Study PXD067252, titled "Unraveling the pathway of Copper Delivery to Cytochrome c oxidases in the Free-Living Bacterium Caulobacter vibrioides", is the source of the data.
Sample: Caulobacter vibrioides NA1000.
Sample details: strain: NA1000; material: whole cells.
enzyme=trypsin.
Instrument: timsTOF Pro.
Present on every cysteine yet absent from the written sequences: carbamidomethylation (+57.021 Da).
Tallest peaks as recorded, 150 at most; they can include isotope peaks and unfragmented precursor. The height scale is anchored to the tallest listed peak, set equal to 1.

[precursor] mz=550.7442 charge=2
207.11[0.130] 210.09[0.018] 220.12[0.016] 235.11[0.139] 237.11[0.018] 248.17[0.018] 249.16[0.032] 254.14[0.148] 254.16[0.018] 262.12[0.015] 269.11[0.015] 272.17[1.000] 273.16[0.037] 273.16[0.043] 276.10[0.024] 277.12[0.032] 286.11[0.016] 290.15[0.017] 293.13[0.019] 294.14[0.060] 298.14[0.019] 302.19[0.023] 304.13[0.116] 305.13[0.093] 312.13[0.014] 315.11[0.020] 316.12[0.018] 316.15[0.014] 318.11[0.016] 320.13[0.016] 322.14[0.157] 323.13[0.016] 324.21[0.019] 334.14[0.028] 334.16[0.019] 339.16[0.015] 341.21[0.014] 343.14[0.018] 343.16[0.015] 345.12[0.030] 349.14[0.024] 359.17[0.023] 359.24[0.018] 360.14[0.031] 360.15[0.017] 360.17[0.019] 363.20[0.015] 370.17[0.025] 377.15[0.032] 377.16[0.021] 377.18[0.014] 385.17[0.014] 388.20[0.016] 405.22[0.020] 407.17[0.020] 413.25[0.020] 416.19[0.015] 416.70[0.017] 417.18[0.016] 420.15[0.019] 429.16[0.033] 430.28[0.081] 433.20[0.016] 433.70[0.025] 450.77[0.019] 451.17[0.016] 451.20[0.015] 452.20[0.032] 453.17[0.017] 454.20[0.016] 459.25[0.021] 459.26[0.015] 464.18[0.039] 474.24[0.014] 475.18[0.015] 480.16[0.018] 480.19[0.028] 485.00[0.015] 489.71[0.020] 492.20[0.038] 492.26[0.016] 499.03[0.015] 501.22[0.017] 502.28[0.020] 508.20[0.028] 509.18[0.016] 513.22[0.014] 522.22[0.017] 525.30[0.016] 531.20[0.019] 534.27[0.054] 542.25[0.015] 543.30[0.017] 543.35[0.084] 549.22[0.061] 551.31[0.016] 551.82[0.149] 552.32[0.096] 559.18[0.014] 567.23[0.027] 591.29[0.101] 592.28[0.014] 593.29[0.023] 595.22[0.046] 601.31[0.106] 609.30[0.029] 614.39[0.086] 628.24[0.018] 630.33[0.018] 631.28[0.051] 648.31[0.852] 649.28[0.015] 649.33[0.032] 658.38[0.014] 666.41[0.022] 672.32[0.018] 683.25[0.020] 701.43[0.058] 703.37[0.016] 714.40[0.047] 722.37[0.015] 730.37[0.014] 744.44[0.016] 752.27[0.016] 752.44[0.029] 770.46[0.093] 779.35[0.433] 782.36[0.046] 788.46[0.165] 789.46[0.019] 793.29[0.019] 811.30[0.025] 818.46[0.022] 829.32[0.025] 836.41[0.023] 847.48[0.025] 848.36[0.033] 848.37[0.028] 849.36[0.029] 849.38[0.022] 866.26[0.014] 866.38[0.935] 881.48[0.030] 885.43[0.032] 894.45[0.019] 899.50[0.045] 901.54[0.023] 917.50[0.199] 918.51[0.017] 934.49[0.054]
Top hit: SFSMGGFDPR
Probability: 0.99
Competing matches: none close
Modified residues: none
Monoisotopic mass: 1099.4757 Da
Precursor mass error: -1.7 ppm
Protein match: Oxacillin resistance-associated protein fmtC (CCNA_02127, A0A0H3C9V2)
Residues: 384-393
Taxon: Caulobacter vibrioides
Precursor neutral mass: 1099.474 Da
Residues whose order the peaks leave open: S1-F2, F7-D8, P9-R10
Peak annotations: 207.11 a2; 235.11 b2; 272.17 y2; 276.10 int(SMG); 294.14 a3; 304.13 b3-H2O; 316.15 y6-NH3^2; 320.13 int(GFD); 322.14 b3; 360.15 int(FDP); 370.17 y3-NH3; 377.15 int(GGFD); 417.18 int(GFDP); 433.70 y8^2; 453.17 b4; 492.20 b5-H2O; 534.27 y4; 567.23 b6; 591.29 y5; 631.28 y6-NH3; 648.31 y6; 779.35 y7; 811.30 b8-H2O; 829.32 b8; 848.37 y8-H2O; 849.38 y8-H2O iso1; 866.38 y8